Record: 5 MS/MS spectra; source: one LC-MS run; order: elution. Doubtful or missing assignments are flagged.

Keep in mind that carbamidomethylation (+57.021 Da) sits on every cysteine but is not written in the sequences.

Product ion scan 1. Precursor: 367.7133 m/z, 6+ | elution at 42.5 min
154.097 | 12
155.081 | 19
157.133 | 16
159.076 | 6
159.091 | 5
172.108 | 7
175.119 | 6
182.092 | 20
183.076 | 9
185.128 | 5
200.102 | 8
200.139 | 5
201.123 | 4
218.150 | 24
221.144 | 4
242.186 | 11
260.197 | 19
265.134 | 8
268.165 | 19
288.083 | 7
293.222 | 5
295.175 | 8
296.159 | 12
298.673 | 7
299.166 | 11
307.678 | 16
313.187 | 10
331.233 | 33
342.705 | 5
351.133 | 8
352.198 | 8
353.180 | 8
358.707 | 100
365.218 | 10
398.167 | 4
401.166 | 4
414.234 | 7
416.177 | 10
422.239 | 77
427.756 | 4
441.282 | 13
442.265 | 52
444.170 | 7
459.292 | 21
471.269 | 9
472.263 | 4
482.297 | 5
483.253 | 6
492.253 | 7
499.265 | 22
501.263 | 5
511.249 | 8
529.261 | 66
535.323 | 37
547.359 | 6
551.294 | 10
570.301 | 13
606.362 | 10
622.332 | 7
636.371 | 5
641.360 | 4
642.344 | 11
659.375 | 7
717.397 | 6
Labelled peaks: y1 at 175.119, b4-H2O at 295.175, b4 at 313.187, b5 at 414.234, b6-H2O at 483.253, b6 at 501.263
Plausible peptides: {"VGVGTSYGLPQARRISLATPR isolated at M+2": 0.35}

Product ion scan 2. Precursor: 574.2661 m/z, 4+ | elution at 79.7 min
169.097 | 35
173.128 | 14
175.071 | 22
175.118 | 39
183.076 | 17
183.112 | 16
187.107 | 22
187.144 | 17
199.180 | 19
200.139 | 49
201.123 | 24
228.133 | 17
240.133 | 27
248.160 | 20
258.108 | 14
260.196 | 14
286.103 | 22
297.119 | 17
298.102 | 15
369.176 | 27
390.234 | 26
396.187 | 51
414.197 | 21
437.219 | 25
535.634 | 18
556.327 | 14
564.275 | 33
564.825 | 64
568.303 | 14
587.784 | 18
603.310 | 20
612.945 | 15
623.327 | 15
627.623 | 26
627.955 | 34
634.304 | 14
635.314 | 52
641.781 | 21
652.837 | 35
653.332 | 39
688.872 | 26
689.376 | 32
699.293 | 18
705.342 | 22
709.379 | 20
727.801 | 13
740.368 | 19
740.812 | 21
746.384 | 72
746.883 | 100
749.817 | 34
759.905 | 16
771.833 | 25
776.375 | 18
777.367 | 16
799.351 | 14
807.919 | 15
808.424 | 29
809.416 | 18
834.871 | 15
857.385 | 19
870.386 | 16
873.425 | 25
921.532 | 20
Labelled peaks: b2-NH3 at 183.076, y4-NH3 2+ at 187.107, internal PAA at 240.133, y2 at 248.160, internal DAA at 258.108, b3-H2O at 297.119, b3-NH3 at 298.102, internal PAAE at 369.176, y4 at 390.234, b4-H2O at 396.187, b4 at 414.197, y9 2+ at 437.219, b6-H2O at 564.275, y6 at 634.304, b7-H2O at 635.314, y7 at 705.342, y16 2+ at 771.833, y8 at 776.375, y9 at 873.425
Plausible peptides: {"QADVPAAVTDAAATTPAAEDAATK + a calcium ion in place of two protons (+37.947 Da) (site open)": 0.40}

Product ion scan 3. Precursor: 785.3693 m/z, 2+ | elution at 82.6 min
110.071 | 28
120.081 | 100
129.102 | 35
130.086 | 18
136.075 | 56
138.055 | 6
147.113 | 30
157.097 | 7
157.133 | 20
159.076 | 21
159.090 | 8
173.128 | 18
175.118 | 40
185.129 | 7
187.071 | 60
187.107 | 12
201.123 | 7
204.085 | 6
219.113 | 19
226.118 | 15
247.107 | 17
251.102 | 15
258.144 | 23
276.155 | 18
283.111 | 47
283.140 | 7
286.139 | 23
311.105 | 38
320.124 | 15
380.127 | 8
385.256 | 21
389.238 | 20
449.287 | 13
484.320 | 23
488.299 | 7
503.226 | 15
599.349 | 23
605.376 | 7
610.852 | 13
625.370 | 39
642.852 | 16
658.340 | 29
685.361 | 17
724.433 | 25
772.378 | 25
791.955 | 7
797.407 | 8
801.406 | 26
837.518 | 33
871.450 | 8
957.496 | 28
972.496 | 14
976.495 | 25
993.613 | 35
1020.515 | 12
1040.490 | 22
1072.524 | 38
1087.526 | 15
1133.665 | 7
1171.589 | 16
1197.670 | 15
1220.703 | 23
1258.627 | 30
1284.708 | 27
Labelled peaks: immonium Y at 136.075, y1 at 175.118, b2-CH4SO at 247.107, a2 at 283.111, b2 at 311.105, b3-H2O at 380.127, y3 at 385.256, y4 at 484.320, y5 at 599.349, y7 at 801.406, y9 at 957.496, y10 at 1072.524, y11 at 1171.589, y12 at 1258.627
Plausible peptides: {"M[Oxidation]YSVDGVSDDVPIR isolated at M+1": 0.99}
Order not fixed by the main ion series: M1-Y2, G6-V7, S8-D9, P12-I13

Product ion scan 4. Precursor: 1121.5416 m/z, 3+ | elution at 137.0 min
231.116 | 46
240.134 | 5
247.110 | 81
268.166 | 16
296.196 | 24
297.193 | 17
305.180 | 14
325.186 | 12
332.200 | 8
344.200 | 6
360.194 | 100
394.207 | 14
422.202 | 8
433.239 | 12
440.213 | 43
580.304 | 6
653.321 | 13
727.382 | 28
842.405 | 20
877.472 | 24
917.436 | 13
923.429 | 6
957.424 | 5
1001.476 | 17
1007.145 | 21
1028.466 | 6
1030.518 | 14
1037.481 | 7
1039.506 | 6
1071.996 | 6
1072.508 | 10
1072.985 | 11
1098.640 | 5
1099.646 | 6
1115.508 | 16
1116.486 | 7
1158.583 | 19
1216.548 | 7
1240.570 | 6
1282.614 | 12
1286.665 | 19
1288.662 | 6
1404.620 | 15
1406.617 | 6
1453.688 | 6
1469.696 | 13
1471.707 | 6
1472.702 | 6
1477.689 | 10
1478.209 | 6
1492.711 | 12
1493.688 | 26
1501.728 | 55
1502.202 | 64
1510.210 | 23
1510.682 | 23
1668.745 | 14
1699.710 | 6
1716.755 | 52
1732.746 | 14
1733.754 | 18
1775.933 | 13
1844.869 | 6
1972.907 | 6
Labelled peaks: b2 at 247.110, internal IPG at 268.166, b3-CH4SO at 296.196, y3 at 305.180, internal IPGG at 325.186, a3 at 332.200, b3 at 360.194, y4 at 433.239, internal PGGID at 440.213, y5 at 580.304, y6 at 727.382, y7 at 842.405, y8 at 957.424, y9 at 1028.466, y29 3+ at 1039.506, y10 at 1115.508, y11 at 1216.548, y23 2+ at 1282.614, y13 at 1404.620, y27 2+ at 1453.688, y28-NH3 2+ at 1493.688, b14-NH3 at 1501.728, y28 2+ at 1502.202, y16-NH3 at 1699.710, y16 at 1716.755, y17 at 1844.869, y18 at 1972.907
Plausible peptides: {"M[Oxidation]VIPGGIDVN[Deamidated]TYLQKPSQGMTSADDFFQGTK": 0.50, "M[Oxidation]VIPGGIDVNTYLQKPSQGMTSADDFFQGTK isolated at M+1": 0.45}

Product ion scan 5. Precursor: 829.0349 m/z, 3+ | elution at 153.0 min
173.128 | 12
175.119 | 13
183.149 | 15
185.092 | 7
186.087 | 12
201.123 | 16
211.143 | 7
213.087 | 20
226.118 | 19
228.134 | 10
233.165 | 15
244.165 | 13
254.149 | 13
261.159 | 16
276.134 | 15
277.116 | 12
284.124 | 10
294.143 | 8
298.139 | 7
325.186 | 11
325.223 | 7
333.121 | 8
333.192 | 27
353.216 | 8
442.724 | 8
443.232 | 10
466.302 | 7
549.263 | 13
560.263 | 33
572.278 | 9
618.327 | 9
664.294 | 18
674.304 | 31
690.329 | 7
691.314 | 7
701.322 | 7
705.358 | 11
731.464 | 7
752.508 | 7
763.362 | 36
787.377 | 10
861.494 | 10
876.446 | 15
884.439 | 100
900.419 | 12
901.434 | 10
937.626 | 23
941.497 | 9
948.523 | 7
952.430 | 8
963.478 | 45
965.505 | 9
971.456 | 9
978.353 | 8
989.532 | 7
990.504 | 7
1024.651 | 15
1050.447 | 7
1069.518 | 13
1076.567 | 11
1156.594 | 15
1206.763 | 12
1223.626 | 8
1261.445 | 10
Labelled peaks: b2 at 186.087, internal PDA at 284.124, y2 at 333.192, y4 at 549.263, y5 at 664.294, y12 2+ at 705.358, y6 at 763.362, y7 at 876.446, y8 at 963.478, b9 at 978.353, y9 at 1076.567, y10 at 1223.626, b12 at 1261.445
Plausible peptides: {"GQDATEM[Oxidation]DNPDAFLSIVDTDWK isolated at M+1": 0.99}
Order not fixed by the main ion series: G1-Q2, D3-N9, D11-A12, T19-D20, W21-K22

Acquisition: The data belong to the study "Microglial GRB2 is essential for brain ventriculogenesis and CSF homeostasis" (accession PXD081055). The material is from Mus musculus. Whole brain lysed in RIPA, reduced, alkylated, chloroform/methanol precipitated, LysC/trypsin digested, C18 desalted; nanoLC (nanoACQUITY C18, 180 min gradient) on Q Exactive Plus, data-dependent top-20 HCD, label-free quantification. Sample conditions: material: whole brain; genotype: wild type (Grb2 fl/fl control). The peptides result from digestion with trypsin. Instrument: Q Exactive Plus; fragmentation: HCD.